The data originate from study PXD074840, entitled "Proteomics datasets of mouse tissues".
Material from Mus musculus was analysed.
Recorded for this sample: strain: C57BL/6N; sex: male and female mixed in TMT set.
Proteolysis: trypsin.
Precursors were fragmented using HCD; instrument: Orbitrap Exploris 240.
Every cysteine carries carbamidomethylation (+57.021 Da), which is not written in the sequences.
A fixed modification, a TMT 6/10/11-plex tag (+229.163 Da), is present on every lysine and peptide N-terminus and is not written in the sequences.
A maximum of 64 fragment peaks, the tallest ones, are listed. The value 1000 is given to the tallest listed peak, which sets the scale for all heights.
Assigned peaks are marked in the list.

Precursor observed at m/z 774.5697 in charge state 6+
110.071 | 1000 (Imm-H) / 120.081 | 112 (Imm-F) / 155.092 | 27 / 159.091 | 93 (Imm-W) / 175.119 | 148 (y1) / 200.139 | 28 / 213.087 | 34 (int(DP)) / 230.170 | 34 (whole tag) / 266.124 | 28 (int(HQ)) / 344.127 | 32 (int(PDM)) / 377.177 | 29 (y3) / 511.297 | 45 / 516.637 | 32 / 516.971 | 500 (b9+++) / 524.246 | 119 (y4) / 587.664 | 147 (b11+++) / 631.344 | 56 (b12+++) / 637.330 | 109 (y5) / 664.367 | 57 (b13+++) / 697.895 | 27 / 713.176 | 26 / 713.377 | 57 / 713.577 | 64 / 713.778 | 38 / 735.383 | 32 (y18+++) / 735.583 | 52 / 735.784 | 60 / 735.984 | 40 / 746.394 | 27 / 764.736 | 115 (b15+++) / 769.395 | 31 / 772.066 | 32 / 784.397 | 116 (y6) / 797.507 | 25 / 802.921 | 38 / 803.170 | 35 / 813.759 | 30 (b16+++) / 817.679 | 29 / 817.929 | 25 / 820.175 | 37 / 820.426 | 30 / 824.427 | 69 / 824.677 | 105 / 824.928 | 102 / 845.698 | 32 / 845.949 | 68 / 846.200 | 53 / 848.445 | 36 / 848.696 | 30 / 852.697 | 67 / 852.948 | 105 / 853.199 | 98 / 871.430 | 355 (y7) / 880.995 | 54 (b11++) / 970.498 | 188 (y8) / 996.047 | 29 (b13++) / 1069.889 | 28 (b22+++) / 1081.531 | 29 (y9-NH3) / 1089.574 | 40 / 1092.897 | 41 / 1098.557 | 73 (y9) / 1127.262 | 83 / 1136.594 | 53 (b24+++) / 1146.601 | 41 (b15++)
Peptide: RNPQTHLKDPDMVWDFWSLRPESLHQVSFLFSDR (fairly confident, 90%)
Elemental formula: C206[13C]8H319N55[15N]2O57S
Precursor error: +0.0 ppm
Matched intensity: 68%
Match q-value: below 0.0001
Measured neutral mass: 4641.375 Da
Residues the ladder does not order: R1-D9, P10-D11, W14-D15, W17-E22, S23-L24, S32-D33